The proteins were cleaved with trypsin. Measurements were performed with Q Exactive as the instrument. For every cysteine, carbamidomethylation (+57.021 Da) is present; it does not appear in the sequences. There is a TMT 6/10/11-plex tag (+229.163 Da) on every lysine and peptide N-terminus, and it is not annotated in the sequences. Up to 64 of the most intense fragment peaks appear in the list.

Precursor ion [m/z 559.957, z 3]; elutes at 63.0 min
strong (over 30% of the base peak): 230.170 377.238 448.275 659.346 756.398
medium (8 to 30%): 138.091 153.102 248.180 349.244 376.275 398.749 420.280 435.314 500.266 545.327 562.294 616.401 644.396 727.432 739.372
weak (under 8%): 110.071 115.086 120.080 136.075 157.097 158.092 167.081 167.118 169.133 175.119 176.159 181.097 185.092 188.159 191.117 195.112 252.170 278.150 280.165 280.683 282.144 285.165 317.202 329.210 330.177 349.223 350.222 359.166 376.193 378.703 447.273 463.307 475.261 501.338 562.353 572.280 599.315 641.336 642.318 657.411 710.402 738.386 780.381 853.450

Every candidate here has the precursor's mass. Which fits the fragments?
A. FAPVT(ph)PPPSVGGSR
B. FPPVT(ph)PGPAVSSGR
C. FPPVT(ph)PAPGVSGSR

FAPVT(ph)PPPSVGGSR, listed as A.

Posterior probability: 99%
Annotation: 448.275 b2 | 659.346 y7 | 756.398 y8 | 230.170 cleaved tag | 377.238 b1 | 727.432 b5-H3PO4 | 420.280 a2 | 644.396 b4 | 562.294 y6 | 349.244 a1 | 616.401 a4 | 739.372 y8-NH3 | 545.327 b3 | 175.119 y1 | 185.092 int(PS) | 475.261 y5 | 376.193 y4 | 853.450 y9 | 378.703 y8 2+ | 359.166 y4-NH3 | 642.318 y7-NH3 | 167.081 int(PS-H2O) | 120.080 imm. F | 282.144 int(PPS) | 330.177 y7 2+ | 641.336 y7-H2O | 158.092 y1-NH3 | 157.097 int(VG) | 195.112 int(PP) | 167.118 int(PP-CO) | 738.386 y8-H2O